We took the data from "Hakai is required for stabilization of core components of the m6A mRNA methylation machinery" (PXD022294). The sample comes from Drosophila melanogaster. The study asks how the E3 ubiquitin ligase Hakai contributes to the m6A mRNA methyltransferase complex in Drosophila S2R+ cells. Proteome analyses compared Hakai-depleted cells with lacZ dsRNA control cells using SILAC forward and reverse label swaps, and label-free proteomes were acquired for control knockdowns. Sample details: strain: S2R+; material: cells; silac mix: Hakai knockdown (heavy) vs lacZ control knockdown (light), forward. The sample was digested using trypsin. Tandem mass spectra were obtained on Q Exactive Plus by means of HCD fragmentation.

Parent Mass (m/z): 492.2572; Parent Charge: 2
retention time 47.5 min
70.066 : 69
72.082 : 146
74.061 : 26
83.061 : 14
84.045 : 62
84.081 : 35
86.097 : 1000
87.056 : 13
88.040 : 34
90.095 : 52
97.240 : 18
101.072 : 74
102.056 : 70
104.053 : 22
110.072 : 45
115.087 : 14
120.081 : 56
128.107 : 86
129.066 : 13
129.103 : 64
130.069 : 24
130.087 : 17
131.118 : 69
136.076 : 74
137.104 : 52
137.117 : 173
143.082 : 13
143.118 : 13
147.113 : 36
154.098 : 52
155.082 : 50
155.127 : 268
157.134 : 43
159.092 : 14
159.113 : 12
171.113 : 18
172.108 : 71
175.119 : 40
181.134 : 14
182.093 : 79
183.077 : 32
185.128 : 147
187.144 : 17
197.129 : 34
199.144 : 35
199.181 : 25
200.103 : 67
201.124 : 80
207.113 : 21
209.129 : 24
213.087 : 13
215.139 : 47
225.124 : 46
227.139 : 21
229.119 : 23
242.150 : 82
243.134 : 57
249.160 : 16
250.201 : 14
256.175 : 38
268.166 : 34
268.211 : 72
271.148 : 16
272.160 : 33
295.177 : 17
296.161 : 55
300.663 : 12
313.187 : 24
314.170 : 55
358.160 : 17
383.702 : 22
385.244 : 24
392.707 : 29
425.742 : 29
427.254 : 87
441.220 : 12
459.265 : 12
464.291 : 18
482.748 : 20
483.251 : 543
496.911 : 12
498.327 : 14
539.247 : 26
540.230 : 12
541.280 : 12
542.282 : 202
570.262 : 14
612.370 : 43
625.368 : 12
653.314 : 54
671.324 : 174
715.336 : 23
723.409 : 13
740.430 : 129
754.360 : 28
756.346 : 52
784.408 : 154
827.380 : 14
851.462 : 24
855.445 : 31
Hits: {"QALEDLER[Label:13C(6)15N(4)]": "99%"}
Bonds covered: 7 of 7 | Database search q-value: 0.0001 | Source protein: Kinesin light chain (Klc, P46824) | Residues: 211-218 | Protein's organism: Drosophila melanogaster | Measured neutral mass: 982.500 Da
Fragment annotation:
  86.097 immonium L/I
  483.251 prec-H2O²⁺
  542.282 y4
  671.324 y5
  784.408 y6
  185.128 y1
  427.254 y3
  201.124 internal DL-CO
  182.093 b2-H2O
  101.072 a1
  172.108 a2
  102.056 immonium E
  200.103 b2
  84.045 immonium E-H2O
  243.134 internal LE
  314.170 y2
  296.161 b3-NH3
  653.314 b6-NH3
  215.139 internal LE-CO
  225.124 internal LE-H2O
  88.040 immonium D
  183.077 b2-NH3
  855.445 y7
  392.707 y6²⁺
  539.247 b5-H2O
  313.187 b3
  229.119 internal DL
  383.702 y6-H2O²⁺
  358.160 internal LED
  295.177 b3-H2O
  540.230 b5-NH3